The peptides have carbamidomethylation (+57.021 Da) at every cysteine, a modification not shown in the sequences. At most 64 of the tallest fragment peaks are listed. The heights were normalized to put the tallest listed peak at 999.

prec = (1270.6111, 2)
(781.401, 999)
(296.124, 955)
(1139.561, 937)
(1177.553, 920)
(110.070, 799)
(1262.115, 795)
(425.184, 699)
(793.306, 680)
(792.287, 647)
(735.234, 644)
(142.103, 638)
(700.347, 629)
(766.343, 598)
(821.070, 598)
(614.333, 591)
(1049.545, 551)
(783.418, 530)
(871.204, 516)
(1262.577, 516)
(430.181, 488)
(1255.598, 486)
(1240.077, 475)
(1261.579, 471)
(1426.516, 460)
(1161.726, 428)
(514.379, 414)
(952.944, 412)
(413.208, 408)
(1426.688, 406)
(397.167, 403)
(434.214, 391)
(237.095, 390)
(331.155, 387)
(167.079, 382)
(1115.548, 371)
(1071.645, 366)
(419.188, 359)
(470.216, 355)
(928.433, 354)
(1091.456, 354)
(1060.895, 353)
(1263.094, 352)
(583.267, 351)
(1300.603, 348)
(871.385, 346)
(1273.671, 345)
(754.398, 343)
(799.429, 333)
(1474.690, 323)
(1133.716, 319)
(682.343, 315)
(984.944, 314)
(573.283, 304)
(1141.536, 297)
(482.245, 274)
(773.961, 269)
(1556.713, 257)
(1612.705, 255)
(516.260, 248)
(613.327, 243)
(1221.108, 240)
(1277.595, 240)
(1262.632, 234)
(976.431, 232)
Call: VSPDTTVVWEWTGNGGTHNVVER
Assignment confidence: 90%
Next best: none found
Mods: none; Theoretical neutral mass: 2539.2092 Da; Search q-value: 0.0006; Protein: Halocyanin (hcp5, I3R3N3); Order not shown by the fragments: V1-S2, P3-V7, W9-E10, G13-R23
Marked peaks:
(781.401, 999) b8-H2O
(296.124, 955) unassigned
(1139.561, 937) y11
(1177.553, 920) y21++
(110.070, 799) immonium H
(1262.115, 795) p-NH3++
(425.184, 699) unassigned
(793.306, 680) unassigned
(792.287, 647) unassigned
(735.234, 644) unassigned
(142.103, 638) unassigned
(700.347, 629) b7
(766.343, 598) unassigned
(821.070, 598) unassigned
(614.333, 591) unassigned
(1049.545, 551) unassigned
(783.418, 530) unassigned
(871.204, 516) unassigned
(1262.577, 516) unassigned
(430.181, 488) unassigned
(1255.598, 486) unassigned
(1240.077, 475) unassigned
(1261.579, 471) unassigned
(1426.516, 460) unassigned
(1161.726, 428) unassigned
(514.379, 414) unassigned
(952.944, 412) unassigned
(413.208, 408) unassigned
(1426.688, 406) y13
(397.167, 403) unassigned
(434.214, 391) unassigned
(237.095, 390) unassigned
(331.155, 387) unassigned
(167.079, 382) unassigned
(1115.548, 371) unassigned
(1071.645, 366) unassigned
(419.188, 359) unassigned
(470.216, 355) unassigned
(928.433, 354) unassigned
(1091.456, 354) unassigned
(1060.895, 353) unassigned
(1263.094, 352) unassigned
(583.267, 351) b6-H2O
(1300.603, 348) b11
(871.385, 346) unassigned
(1273.671, 345) unassigned
(754.398, 343) unassigned
(799.429, 333) b8
(1474.690, 323) unassigned
(1133.716, 319) unassigned
(682.343, 315) b7-H2O
(984.944, 314) unassigned
(573.283, 304) unassigned
(1141.536, 297) unassigned
(482.245, 274) unassigned
(773.961, 269) unassigned
(1556.713, 257) unassigned
(1612.705, 255) b15-NH3
(516.260, 248) unassigned
(613.327, 243) unassigned
(1221.108, 240) unassigned
(1277.595, 240) unassigned
(1262.632, 234) unassigned
(976.431, 232) unassigned

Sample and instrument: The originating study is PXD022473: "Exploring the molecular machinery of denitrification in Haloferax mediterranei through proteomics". The biological material was derived from Haloferax mediterranei ATCC 33500. Sample conditions: strain: R-4 (ATCC 33500); material: membrane fraction (detergent micelles); genotype: wild type; treatment: anaerobic with 50 mM nitrate (denitrifying); time: 6 days anaerobic incubation; medium: 20% salt water with 0.5% yeast extract; extract: Triton X-100 solubilised membrane proteins; method: reversed-phase peptide LC, positive ESI QTOF, Auto MS/MS. The peptides result from digestion with trypsin. Acquired with CID fragmentation.